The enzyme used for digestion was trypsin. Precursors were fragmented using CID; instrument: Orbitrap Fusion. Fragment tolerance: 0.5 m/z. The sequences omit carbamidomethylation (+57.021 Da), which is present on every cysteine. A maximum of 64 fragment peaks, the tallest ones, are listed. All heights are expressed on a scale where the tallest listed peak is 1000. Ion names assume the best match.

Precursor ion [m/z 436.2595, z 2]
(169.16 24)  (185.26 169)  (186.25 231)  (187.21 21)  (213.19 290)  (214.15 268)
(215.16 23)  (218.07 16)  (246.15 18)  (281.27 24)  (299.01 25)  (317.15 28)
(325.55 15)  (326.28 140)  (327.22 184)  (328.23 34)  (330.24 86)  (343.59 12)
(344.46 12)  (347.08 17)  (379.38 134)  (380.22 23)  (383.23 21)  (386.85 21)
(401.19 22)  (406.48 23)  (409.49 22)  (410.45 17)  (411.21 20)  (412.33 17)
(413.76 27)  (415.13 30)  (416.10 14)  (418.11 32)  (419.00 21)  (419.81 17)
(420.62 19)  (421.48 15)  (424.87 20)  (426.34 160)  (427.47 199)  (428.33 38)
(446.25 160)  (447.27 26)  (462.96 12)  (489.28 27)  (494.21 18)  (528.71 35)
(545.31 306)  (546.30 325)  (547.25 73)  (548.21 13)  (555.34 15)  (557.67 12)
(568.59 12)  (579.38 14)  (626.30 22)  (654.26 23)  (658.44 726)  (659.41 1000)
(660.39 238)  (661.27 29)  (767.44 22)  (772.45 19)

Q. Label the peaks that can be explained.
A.
mz,ion
317.15,y3 +AAR
446.25,y4 +E
545.31,y5 +V
658.44,y6 +L
379.38,y7^2 +V
214.15,b2 +NV
327.22,b3 +L
426.34,b4 +V
626.30,b6 +EA
186.25,a2
427.47,prec-H2O^2
447.27,y4 isotope

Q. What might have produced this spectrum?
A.
* NVLVEAAR - near certain

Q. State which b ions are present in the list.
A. b2, b3, b4 and b6.

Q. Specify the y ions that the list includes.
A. y3, y4, y5, y6 and y7.